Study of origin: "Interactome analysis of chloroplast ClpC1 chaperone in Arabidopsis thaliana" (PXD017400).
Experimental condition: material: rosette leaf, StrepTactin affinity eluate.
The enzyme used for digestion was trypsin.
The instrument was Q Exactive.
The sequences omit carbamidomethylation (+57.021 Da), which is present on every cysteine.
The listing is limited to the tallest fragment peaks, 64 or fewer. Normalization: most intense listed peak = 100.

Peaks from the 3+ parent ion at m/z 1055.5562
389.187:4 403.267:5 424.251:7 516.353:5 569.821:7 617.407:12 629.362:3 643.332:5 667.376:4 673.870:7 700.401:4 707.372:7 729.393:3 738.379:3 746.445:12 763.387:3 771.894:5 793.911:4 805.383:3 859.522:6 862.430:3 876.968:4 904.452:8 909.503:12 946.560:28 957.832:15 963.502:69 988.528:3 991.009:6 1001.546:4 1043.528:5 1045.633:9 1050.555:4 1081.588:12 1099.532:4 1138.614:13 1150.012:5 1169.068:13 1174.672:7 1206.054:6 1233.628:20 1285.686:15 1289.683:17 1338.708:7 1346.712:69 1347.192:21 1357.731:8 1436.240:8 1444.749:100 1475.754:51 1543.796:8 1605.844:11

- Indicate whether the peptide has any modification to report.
  No, none to report.

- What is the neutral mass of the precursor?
  It is 3163.647 Da, since (m/z − 1.00728) × 3 gives that value.

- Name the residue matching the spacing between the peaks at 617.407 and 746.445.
  The peaks are 129.038 apart, matching glutamate (E) with residue mass 129.043.

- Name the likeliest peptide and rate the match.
  YLPVNIKDIETAGFQEGDEVSLETLKQK 99%

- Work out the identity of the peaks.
  1444.749 = y26^2; 1346.712 = y12; 963.502 = y26^3; 1475.754 = y13; 946.560 = y8; 1289.683 = y11; 1169.068 = y21^2; 617.407 = y5; 746.445 = y6; 1045.633 = y9; 904.452 = y16^2; 1357.731 = b12; 1436.240 = y26-NH3^2; 1543.796 = b14-H2O; 1174.672 = y10; 673.870 = y12^2; 859.522 = y7; 403.267 = y3; 516.353 = y4; 793.911 = y14-NH3^2; 700.401 = b6; 667.376 = internal PVNIKD; 738.379 = y13^2